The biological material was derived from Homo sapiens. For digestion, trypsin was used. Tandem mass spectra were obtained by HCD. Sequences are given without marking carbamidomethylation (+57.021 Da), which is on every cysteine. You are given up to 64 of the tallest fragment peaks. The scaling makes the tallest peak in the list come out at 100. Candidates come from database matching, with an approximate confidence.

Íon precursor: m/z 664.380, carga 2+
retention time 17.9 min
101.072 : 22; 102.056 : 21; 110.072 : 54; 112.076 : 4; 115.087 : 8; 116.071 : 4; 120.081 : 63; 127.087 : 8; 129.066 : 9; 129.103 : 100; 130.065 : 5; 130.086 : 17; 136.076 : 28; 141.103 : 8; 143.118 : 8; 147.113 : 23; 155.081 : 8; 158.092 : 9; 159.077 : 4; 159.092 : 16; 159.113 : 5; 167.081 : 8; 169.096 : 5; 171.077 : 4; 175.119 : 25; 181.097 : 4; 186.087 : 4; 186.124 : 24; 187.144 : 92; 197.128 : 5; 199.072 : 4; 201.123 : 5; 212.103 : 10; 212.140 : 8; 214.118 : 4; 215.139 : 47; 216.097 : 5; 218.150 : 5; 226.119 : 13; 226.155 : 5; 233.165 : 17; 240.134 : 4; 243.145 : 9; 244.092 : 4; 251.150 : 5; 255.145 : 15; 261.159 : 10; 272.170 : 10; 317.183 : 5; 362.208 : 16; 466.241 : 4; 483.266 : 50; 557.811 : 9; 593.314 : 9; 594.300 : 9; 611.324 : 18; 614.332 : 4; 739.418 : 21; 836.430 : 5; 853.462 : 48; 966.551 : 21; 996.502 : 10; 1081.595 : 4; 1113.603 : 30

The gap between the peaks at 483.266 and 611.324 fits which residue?
Delta = 128.058; match: glutamine (Q) (residue mass 128.059).

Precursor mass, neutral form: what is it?
(m/z − 1.00728) × 2 = 1326.745 Da.

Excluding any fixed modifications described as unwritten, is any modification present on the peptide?
The answer is no.

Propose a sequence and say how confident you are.
TIFLNKQPNPR
How sure: 0.99
Also possible: nothing close

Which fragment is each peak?
101.07 immonium Q | 120.08 immonium F | 158.09 y1-NH3 | 175.12 y1 | 187.14 a2 | 197.13 b2-H2O | 212.10 int(PN) | 215.14 b2 | 226.12 int(QP) | 233.17 int(IF-CO) | 243.15 int(NK) | 255.15 y2-NH3 | 261.16 int(IF) | 272.17 y2 | 362.21 b3 | 466.24 y4-NH3 | 483.27 y4 | 594.30 y5-NH3 | 611.32 y5 | 739.42 y6 | 836.43 y7-NH3 | 853.46 y7 | 966.55 y8 | 1113.60 y9

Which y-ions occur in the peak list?
y1, y2, y4, y5, y6, y7, y8 and y9.

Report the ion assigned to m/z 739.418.
Ion: y6. m/z: 739.418. Corresponds to the last 6 residues (KQPNPR), charge 1+.

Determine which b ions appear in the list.
b2 and b3.

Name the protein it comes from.
SUMO-activating enzyme subunit 2 (UBA2, Q9UBT2), residues 415 to 425.